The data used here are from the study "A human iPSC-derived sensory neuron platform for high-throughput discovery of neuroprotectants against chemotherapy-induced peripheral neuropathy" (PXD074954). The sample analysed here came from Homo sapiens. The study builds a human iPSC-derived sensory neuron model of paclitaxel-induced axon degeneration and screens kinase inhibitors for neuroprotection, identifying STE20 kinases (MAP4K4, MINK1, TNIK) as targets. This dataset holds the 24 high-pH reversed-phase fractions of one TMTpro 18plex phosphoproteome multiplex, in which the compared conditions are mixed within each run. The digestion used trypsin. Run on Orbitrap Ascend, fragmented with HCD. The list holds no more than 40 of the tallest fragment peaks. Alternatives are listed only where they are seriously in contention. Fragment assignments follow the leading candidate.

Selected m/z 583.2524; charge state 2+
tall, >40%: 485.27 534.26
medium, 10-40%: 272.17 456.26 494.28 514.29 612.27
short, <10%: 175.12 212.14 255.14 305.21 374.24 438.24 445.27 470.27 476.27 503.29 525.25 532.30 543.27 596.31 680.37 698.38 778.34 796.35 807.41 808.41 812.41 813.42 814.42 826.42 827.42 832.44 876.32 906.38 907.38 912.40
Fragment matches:
175.12 y1 +R
272.17 y2 +P
456.26 y4 +PS
255.14 y2-NH3
438.24 y4-H2O
596.31 y6-H3PO4
445.27 b2-H3PO4
612.27 b3-H3PO4
796.35 b5-H3PO4
876.32 b5-H2O
534.26 p-H3PO4++
305.21 tag ion
Assignment: [TMTpro]-S[Phospho]AS[Phospho]PSPR 85%; alternatively [TMTpro]-S[Phospho]ASPS[Phospho]PR 10%
These differ only in where the modification sits.
Modified residues: a TMTpro tag on the N-terminus, phosphorylation on S1 and phosphorylation on S3; Chemical formula: C36[13C]7H75N11[15N]2O20P2; Theoretical neutral mass: 1164.4902 Da; Precursor mass error: +0.0 ppm; Cleavages seen: 3 of 6; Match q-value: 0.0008; Measured neutral mass: 1164.490 Da